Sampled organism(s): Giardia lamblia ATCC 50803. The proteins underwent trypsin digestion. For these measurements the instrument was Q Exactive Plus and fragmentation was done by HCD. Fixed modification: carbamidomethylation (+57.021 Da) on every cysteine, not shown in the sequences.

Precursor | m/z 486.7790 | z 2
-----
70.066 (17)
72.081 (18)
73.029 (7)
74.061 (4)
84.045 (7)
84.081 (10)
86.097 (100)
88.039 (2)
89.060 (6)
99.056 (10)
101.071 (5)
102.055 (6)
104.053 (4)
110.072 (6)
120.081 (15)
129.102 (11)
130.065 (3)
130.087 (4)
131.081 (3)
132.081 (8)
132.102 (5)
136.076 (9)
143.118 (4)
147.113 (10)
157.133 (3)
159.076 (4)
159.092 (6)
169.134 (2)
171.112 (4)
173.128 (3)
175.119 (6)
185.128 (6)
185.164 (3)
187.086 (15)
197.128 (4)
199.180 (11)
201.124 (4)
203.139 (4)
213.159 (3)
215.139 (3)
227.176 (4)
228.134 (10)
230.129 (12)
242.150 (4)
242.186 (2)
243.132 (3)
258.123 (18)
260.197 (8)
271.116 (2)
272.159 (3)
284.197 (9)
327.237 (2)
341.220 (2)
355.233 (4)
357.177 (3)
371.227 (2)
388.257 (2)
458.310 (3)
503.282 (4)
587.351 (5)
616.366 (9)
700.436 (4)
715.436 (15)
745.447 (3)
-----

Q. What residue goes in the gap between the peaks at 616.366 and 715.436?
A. Measured gap 99.070 versus residue mass 99.068: a match to valine (V).

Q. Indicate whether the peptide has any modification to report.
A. The answer is no.

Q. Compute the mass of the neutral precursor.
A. (m/z − 1.00728) × 2 = 971.543 Da.

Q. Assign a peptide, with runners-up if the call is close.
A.
#1 AWVLDQLK: 0.99

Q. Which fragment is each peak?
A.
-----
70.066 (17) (unassigned)
72.081 (18) (Imm-V)
73.029 (7) (unassigned)
74.061 (4) (unassigned)
84.045 (7) (Imm-Q-NH3)
84.081 (10) (Imm-K-NH3)
86.097 (100) (Imm-L/I)
88.039 (2) (Imm-D)
89.060 (6) (unassigned)
99.056 (10) (unassigned)
101.071 (5) (Imm-Q)
102.055 (6) (unassigned)
104.053 (4) (unassigned)
110.072 (6) (unassigned)
120.081 (15) (unassigned)
129.102 (11) (y1-H2O)
130.065 (3) (unassigned)
130.087 (4) (y1-NH3)
131.081 (3) (unassigned)
132.081 (8) (unassigned)
132.102 (5) (unassigned)
136.076 (9) (unassigned)
143.118 (4) (unassigned)
147.113 (10) (y1)
157.133 (3) (unassigned)
159.076 (4) (unassigned)
159.092 (6) (Imm-W)
169.134 (2) (unassigned)
171.112 (4) (unassigned)
173.128 (3) (unassigned)
175.119 (6) (unassigned)
185.128 (6) (unassigned)
185.164 (3) (internal VL-CO)
187.086 (15) (unassigned)
197.128 (4) (unassigned)
199.180 (11) (unassigned)
201.124 (4) (unassigned)
203.139 (4) (unassigned)
213.159 (3) (internal VL)
215.139 (3) (unassigned)
227.176 (4) (unassigned)
228.134 (10) (unassigned)
230.129 (12) (a2)
242.150 (4) (internal QL)
242.186 (2) (y2-H2O)
243.132 (3) (unassigned)
258.123 (18) (b2)
260.197 (8) (y2)
271.116 (2) (unassigned)
272.159 (3) (unassigned)
284.197 (9) (unassigned)
327.237 (2) (unassigned)
341.220 (2) (unassigned)
355.233 (4) (unassigned)
357.177 (3) (internal LDQ)
371.227 (2) (y3-NH3)
388.257 (2) (y3)
458.310 (3) (unassigned)
503.282 (4) (y4)
587.351 (5) (unassigned)
616.366 (9) (y5)
700.436 (4) (unassigned)
715.436 (15) (y6)
745.447 (3) (unassigned)
-----

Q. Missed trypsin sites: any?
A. None.

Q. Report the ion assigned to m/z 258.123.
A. Ion b2 is the peak at m/z 258.123: the first 2 residues (AW), charge 1+.